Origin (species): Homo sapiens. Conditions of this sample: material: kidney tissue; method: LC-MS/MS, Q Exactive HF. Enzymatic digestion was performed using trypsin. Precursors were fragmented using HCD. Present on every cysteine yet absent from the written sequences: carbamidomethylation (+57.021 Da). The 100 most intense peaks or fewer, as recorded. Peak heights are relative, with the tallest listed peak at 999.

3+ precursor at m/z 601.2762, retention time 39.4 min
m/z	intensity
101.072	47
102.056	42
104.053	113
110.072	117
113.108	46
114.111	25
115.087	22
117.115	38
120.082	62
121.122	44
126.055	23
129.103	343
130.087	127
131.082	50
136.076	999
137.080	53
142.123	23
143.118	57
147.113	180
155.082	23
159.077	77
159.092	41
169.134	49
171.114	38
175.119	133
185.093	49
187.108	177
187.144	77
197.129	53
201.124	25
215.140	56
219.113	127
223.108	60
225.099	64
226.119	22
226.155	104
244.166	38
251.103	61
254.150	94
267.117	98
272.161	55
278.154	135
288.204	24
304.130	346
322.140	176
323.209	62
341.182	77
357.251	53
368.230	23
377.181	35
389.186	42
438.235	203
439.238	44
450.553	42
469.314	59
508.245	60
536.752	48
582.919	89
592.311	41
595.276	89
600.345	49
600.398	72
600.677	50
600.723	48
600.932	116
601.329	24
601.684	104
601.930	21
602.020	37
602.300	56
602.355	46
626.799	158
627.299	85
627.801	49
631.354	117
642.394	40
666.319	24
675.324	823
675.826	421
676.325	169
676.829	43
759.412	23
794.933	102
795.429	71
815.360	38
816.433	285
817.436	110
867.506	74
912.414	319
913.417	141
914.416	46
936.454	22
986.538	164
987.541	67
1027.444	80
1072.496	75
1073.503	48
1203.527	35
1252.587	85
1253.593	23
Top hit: ASYMPPKDPGYSTEMK [99%]
Precursor mass error: +0.3 ppm | Explained intensity: 60% | Cleavages seen: 11 of 15 | Observed mass: 1800.807 Da
Fragment matches:
102.06	imm(E)
104.05	imm(M)
129.10	y1-H2O
130.09	y1-NH3
131.08	a2
136.08	imm(Y)
137.08	imm(Y) isotope
147.11	y1
155.08	int(PG)
159.08	b2
223.11	int(SY-CO)
226.16	int(PK)
251.10	int(SY)
278.15	y2
304.13	b3-H2O
322.14	b3
323.21	int(PPK)
341.18	int(PKD)
389.19	y3-H2O
438.24	int(PPKD)
439.24	int(PPKD) isotope
508.25	y4
592.31	int(PPKDPG)
595.28	y5
626.80	y11^2+
627.30	y11^2+ isotope
627.80	y11^2+ 2nd isotope
666.32	y12-H2O^2+
675.32	y12^2+
675.83	y12^2+ isotope
676.33	y12^2+ 2nd isotope
676.83	y12^2+ 3rd isotope
815.36	y7
912.41	y8
913.42	y8 isotope
914.42	y8 2nd isotope
1027.44	y9
1252.59	y11
1253.59	y11 isotope